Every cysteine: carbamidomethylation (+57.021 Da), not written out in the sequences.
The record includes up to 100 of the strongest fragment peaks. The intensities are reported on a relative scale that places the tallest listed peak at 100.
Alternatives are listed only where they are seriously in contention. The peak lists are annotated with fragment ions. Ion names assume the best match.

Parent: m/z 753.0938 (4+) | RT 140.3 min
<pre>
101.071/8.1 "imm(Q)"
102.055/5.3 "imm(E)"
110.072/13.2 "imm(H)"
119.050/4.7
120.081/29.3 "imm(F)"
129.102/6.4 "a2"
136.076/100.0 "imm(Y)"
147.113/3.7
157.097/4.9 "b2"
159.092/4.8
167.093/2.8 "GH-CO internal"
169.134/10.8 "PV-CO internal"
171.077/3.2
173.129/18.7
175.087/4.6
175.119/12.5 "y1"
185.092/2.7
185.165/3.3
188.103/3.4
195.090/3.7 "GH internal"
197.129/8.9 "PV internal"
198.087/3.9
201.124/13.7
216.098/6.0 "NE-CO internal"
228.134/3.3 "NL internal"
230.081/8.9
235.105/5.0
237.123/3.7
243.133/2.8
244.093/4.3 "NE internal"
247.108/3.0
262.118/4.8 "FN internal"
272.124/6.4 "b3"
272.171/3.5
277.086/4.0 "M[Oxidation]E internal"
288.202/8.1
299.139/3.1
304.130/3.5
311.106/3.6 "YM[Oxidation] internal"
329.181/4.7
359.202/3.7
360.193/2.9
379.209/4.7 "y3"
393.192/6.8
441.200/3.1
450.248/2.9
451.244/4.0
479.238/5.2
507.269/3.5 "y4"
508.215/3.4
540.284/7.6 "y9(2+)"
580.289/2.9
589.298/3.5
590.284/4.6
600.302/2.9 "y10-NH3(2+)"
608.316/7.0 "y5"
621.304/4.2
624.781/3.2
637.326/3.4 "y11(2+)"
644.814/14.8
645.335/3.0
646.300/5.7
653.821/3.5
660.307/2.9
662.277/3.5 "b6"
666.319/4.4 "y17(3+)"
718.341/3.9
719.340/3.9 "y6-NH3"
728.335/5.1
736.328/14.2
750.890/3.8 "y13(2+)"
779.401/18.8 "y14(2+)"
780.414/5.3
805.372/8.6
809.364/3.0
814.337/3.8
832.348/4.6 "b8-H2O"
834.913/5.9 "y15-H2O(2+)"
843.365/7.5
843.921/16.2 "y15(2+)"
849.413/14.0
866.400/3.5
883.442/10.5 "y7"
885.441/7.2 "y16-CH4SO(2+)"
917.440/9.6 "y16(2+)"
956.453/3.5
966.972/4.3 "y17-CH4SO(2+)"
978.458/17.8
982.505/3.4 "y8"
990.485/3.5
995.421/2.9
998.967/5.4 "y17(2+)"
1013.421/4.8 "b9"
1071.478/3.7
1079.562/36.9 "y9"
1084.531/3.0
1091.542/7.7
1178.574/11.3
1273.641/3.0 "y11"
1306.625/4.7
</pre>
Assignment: VGDFNESTYYM[Oxidation]EGNLGHPVFQTQFGR
ID confidence: 0.99
Mods: oxidation on M11 | Molecular formula: C134H189N35O43S | Share of listed intensity explained: 56% | Backbone bonds with an ion: 16 of 25 | Organism: Homo sapiens | Neutral mass: 3008.346 Da | Stretches of unproven order: V1-G2, F4-E6, S7-Y9, N14-L15, G16-H17, F20-Q21, F24-G25

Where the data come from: The sample comes from Homo sapiens. Experimental condition: method: Q Exactive, LC-MS/MS. The protein sample was treated with trypsin for digestion. Dissociation method: HCD.